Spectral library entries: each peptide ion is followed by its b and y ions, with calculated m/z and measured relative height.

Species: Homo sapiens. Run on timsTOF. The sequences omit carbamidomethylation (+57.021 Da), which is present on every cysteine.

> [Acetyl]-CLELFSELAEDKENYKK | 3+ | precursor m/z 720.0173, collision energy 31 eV
316.133 66 b2+
445.175 42 b3+
527.264 100 y8++
558.259 47 b4+
619.325 22 y10++
727.362 27 y12++
792.360 19 b6+
800.896 65 y13++
809.452 55 y6+
857.438 70 y14++
921.402 40 b7+
921.960 74 y15++
924.479 36 y7+
978.502 52 y16++
1006.469 41 b16++
1034.486 18 b8+
1053.521 56 y8+
1124.558 24 y9+

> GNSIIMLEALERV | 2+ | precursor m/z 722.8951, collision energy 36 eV
259.104 17 b3+
274.187 9 y2+
372.188 20 b4+
403.230 13 y3+
485.272 12 b5+
516.314 12 y4+
587.351 30 y5+
616.312 6 b6+
716.394 51 y6+
729.396 5 b7+
829.478 74 y7+
858.439 3 b8+
929.476 4 b9+
960.518 100 y8+
1042.560 2 b10+
1073.602 57 y9+
1171.603 2 b11+
1186.686 5 y10+
1273.718 2 y11+

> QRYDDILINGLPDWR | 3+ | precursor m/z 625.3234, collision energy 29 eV
361.198 26 y2+
476.225 30 y3+
509.272 45 b8++
563.257 23 b4+
566.293 41 b9++
573.278 55 y4+
594.804 44 b10++
678.284 28 b5+
686.362 30 y5+
743.383 36 y6+
791.368 47 b6+
857.426 24 y7+
904.452 100 b7+
970.510 18 y8+
1017.536 31 b8+
1083.595 43 y9+
1188.601 34 b10+

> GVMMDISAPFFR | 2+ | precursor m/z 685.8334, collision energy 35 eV
288.138 20 b3+
322.187 13 y2+
419.178 13 b4+
469.256 9 y3+
534.205 26 b5+
566.309 17 y4+
637.346 15 y5+
647.289 12 b6+
724.378 100 y6+
734.321 4 b7+
805.358 12 b8+
837.462 16 y7+
952.489 11 y8+
1083.529 13 y9+
1214.570 8 y10+

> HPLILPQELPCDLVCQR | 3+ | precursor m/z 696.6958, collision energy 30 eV
235.119 26 b2+
463.208 25 y3+
464.766 35 b8++
521.308 21 b9++
524.239 100 y8++
562.277 26 y4+
574.371 58 b5+
580.781 52 y9++
645.302 35 y10++
671.424 25 b6+
675.361 28 y5+
928.525 17 b8+
950.418 26 y7+
1041.609 21 b9+
1047.471 29 y8+
1413.719 15 b12+

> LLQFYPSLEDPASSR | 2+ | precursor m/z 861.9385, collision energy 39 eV
227.175 14 b2+
262.151 16 y2+
349.183 13 y3+
355.234 42 b3+
420.220 6 y4+
502.302 19 b4+
517.273 39 y5+
632.300 7 y6+
665.366 68 b5+
761.342 21 y7+
762.419 12 b6+
849.451 7 b7+
874.427 7 y8+
961.458 9 y9+
1058.511 100 y10+
1091.577 7 b9+
1206.604 5 b10+
1221.575 13 y11+
1303.657 9 b11+
1368.643 7 y12+
1496.702 9 y13+